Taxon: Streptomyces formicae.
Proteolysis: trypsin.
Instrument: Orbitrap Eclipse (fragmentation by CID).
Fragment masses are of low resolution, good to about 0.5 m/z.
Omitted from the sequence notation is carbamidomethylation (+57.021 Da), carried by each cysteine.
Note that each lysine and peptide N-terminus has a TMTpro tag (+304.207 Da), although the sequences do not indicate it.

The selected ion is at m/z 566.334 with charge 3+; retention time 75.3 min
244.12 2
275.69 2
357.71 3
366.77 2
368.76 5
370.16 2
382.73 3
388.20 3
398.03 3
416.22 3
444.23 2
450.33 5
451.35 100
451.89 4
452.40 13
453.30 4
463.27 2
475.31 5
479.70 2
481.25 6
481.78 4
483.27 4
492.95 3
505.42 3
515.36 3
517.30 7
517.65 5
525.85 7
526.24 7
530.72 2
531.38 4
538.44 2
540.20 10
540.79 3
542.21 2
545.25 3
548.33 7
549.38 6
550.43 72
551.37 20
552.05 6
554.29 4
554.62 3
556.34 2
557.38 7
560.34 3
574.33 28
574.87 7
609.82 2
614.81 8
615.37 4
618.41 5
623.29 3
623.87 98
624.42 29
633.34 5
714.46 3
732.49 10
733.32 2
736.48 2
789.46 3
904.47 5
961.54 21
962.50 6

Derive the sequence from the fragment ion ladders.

The precursor ion (m/z 566.334, charge 3+) has a neutral mass of 1695.980 Da.

From the C-terminus, the y series, with water plus one proton (19.018) as its origin:
y1 451.35: +432.33 = K(+304.21)
y2 550.43: +99.08 = V
y3 736.48: +186.05 = W
From the last y ion up to MH+: 960.51 = residues not identified by this step

Here is the b series, read from the N-terminus and starting from a proton (1.007):
b2 475.31: +474.30 = a gap that could be A + V, or G + L/I, after taking off the terminal +304.21
b4 633.34: +158.03 = a gap that could be A + S, or G + T
b5 732.49: +99.15 = V
b6 789.46: +56.97 = G
b7 904.47: +115.01 = D
b8 961.54: +57.07 = G
MH+ - H2O - last b ion: 717.44 = residues not identified by this step

Together the steps give [gap 474.30][gap 158.03]VGDGWVK, with each open stretch written as its mass.

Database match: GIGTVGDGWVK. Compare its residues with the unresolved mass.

[TMTpro]-GI accounts for the 474.30 gap (calc. 474.313).
GT accounts for the 158.03 gap (calc. 158.069).
Total: 1695.981 Da calculated, 1695.980 Da from the precursor.

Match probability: 99%
Peak labels:
ion	m/z
y1+	451.35
b10++	623.87
y2+	550.43
b9++ or y8-H2O++	574.33
b8+	961.54
y2+ isotope	551.37
b5+	732.49
b10-H2O++	614.81
b8+ isotope	962.50
b8++	481.25
b4+	633.34
b7+	904.47
b2+	475.31
y6++	483.27
b5-H2O+	714.46
b6+	789.46
b5+ isotope	733.32
b5++	366.77
y3+	736.48